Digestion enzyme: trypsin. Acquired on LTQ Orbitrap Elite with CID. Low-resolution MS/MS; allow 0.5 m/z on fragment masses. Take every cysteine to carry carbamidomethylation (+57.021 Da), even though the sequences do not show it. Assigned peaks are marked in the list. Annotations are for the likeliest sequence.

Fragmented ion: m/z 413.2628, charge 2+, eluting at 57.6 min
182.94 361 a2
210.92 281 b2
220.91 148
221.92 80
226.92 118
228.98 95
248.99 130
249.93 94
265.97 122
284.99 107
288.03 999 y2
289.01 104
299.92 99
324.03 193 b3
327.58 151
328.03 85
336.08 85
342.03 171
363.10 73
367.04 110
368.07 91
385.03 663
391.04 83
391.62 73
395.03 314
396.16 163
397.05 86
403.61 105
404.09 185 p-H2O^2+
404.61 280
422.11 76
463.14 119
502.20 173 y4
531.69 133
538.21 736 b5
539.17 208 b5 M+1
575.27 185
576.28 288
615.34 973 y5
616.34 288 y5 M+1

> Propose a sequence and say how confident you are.
1. PILVDLR	0.90

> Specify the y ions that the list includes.
y2, y4 and y5.